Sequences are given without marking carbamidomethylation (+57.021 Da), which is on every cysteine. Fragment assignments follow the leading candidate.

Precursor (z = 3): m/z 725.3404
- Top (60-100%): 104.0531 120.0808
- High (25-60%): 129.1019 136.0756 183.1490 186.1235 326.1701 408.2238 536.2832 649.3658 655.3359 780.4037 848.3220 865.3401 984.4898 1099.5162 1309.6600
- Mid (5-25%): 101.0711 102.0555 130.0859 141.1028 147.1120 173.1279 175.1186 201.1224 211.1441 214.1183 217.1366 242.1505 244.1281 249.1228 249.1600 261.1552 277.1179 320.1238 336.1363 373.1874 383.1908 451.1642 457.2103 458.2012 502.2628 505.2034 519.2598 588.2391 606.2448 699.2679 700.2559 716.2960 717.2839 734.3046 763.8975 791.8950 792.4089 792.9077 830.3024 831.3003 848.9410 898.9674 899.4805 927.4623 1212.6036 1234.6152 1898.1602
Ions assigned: 101.0711 (imm(Q)); 102.0555 (imm(E)); 104.0531 (imm(M)); 120.0808 (imm(F)); 129.1019 (y1-H2O); 130.0859 (y1-NH3); 147.1120 (y1); 183.1490 (internal-PL-CO); 211.1441 (internal-PL); 242.1505 (internal-IQ); 244.1281 (y2-NH3); 249.1228 (a2); 261.1552 (y2); 277.1179 (b2); 320.1238 (internal-DGF); 326.1701 (internal-PLD); 336.1363 (internal-GFM); 373.1874 (internal-MIQ); 383.1908 (internal-PLDG); 408.2238 (y3); 451.1642 (internal-DGFM); 457.2103 (internal-MPLD); 458.2012 (internal-NNTQ); 505.2034 (b4); 519.2598 (y4-NH3); 536.2832 (y4); 588.2391 (b5-H2O); 606.2448 (b5); 649.3658 (y5); 655.3359 (y11++); 716.2960 (b6-H2O); 717.2839 (b6-NH3); 734.3046 (b6); 780.4037 (y6); 848.3220 (b7-NH3); 865.3401 (b7); 927.4623 (y7); 984.4898 (y8); 1099.5162 (y9); 1212.6036 (y10); 1309.6600 (y11)
Assignment: FENNTQMPLDGFMIQFNK
Estimated confidence: 99%
Modifications: none
Formula: C97H144N24O29S2
Theoretical neutral mass: 2172.9972 Da
Intensity explained: 77%
Bonds covered: 15 of 17
Source protein: Beta-adaptin-like protein (AXG93_1200s1350, A0A176WKW5)
Position in protein: 719-736
Protein's organism: Marchantia polymorpha

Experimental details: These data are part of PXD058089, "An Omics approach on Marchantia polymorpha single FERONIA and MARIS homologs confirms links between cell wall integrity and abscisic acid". Sampled organism(s): Marchantia polymorpha. Protease: trypsin. The fragmentation method was HCD, and the measurements were made on Q Exactive Plus.